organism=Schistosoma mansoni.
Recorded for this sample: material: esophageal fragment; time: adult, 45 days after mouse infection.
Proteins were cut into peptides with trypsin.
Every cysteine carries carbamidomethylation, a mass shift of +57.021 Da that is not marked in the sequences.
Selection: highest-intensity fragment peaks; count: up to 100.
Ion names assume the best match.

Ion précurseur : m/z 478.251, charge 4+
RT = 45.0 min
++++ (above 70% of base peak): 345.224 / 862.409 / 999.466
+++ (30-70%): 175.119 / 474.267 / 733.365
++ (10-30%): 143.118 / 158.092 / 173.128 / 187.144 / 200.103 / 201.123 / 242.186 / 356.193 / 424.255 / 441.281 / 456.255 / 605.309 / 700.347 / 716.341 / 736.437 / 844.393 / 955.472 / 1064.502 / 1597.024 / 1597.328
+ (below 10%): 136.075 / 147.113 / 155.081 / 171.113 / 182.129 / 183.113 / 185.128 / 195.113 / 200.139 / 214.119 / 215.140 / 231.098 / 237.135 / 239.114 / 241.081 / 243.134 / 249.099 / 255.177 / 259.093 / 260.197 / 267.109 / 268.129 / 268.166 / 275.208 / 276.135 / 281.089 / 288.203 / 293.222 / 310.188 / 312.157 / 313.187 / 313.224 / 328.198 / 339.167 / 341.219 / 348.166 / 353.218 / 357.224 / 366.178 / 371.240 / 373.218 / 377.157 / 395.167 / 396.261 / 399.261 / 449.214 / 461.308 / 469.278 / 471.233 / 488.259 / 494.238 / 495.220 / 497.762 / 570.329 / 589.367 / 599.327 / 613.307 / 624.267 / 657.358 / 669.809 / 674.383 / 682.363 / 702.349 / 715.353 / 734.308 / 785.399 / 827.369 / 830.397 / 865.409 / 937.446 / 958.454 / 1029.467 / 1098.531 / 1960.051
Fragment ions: y_1 +R (175.119), y_2 +L (288.203), y_3 +G (345.224), y_4 +E (474.267), y_5 +M (605.309), y_6 +Q (733.365), y_7 +E (862.409), y_8 +H (999.466), y_9 +V (1098.531), b_2 +LK (242.186), b_3 +A (313.224), b_4 +Q (441.281), y_1-NH3 (158.092), y_3-NH3 (328.198), y_4-H2O (456.255), y_6-H2O (715.353), y_6-NH3 (716.341), y_7-H2O (844.393), y_11-H2O++ (669.809), b_4-NH3 (424.255), int. GL-CO (143.118), int. GL (171.113), int. AQ (200.103), int. KA (200.139), int. LE-CO (215.140), int. EE-CO (231.098), int. VH (237.135), int. HE-CO (239.114), int. EE-H2O (241.081), int. LE (243.134), int. HE-H2O (249.099), int. EE (259.093), int. HE (267.109), int. AQL (313.187), int. EVH-H2O (348.166), int. EVH (366.178), int. HEQ-H2O (377.157), int. HEQ (395.167), int. VHEQ (494.238), int. EEVH (495.220)
Likeliest peptide: LKAQLEEVHEQMEGLR (0.99)
Modifications: none
Elemental formula: C81H136N24O27S
Intensity explained: 64%
Bonds covered: 12 of 15
Precursor neutral mass: 1908.975 Da
Residues the ladder does not order: L1-K2, L5-E7